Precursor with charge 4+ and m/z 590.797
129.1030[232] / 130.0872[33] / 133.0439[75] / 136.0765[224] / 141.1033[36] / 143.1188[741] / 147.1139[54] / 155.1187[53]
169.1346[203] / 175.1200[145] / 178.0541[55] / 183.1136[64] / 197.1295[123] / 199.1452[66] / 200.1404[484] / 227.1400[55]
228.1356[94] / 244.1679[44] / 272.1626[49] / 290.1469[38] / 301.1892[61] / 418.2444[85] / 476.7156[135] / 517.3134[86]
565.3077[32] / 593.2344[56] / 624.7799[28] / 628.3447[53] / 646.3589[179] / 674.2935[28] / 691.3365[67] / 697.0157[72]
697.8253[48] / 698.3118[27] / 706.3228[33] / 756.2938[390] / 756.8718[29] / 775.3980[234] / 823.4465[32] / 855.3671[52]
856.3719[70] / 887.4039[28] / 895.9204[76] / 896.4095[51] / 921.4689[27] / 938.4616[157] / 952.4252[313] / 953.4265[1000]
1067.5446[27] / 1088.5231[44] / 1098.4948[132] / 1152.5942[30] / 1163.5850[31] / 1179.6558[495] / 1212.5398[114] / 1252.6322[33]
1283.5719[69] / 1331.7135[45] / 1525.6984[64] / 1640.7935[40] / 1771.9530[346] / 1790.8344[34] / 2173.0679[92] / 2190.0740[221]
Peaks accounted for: {"y1 +R": 175.1200, "y2 +D": 290.1469, "y3 +K": 418.2444, "y4 +V": 517.3134, "y5 +E": 646.3589, "y6 +E": 775.3980, "y7 +Y": 938.4616, "y8 +C[Carbamidomethyl]": 1098.4948, "y9 +N": 1212.5398, "y10 +A": 1283.5719, "y11^2+ +Q": 706.3228, "y14 +HEL": 1790.8344, "y14^2+": 895.9204, "y16^3+ +IK[Carbamidomethyl]": 697.0157, "b3 +LTG": 272.1626, "y5-H2O": 628.3447, "y14-NH3^2+": 887.4039, "b2-H2O": 197.1295, "a3": 244.1679, "imm C(cam)": 133.0439, "imm Y": 136.0765}
What it could be:
  LTGIK[Carbamidomethyl]HELQANC[Carbamidomethyl]YEEVKDR (confidence 45%)
  [Carbamidomethyl]-LTGIKHELQANC[Carbamidomethyl]YEEVKDR (confidence 40%)
From protein: Cofilin-1 (CFL1, P23528)
Protein positions: 128-146
Protein's organism: Homo sapiens
Precursor neutral mass: 2359.159 Da

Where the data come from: The sample analysed here came from Homo sapiens. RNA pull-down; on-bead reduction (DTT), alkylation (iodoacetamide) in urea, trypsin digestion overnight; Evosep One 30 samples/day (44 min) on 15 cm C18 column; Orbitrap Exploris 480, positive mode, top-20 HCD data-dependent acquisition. The digesting enzyme was trypsin. The measurements were made on Orbitrap Exploris 480. Multiply charged fragments may be listed at their singly charged m/z, since the data were charge-deconvoluted.